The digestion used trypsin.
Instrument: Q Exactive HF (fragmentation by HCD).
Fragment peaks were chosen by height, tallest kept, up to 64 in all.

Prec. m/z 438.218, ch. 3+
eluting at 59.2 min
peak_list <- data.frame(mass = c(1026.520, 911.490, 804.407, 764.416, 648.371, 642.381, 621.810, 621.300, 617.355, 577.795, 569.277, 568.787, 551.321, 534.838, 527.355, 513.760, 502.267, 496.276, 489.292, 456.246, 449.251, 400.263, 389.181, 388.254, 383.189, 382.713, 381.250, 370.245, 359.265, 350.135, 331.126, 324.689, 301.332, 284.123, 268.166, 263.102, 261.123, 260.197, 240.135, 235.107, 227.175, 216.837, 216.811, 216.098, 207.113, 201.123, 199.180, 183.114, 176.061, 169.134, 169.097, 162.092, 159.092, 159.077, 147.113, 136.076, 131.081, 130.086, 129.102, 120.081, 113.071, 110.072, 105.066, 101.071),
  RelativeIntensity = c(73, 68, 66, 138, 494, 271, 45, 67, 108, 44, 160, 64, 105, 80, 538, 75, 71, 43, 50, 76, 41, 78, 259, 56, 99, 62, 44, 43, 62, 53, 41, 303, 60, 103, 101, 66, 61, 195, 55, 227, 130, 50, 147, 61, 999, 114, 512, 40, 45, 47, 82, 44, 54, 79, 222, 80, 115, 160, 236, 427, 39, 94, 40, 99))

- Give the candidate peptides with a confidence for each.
  ASQDFFQRWK (firm, 99%)

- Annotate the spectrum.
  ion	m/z
y(1)	147.113
y(3)	489.292
y(4)	617.355
y(5)	764.416
y(5)++	382.713
y(6)	911.490
y(6)++	456.246
y(7)	1026.520
y(7)++	513.760
y(8)++	577.795
y(9)++	621.300
b(2)	159.077
y(1)-H2O	129.102
y(1)-NH3	130.086
y(8)-H2O++	568.787
y(8)-NH3++	569.277
a(2)	131.081
int(SQD)	331.126
immonium Q	101.071
immonium F	120.081
immonium W	159.092

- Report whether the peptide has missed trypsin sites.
  Cleavage did not occur after R8; the total is 1.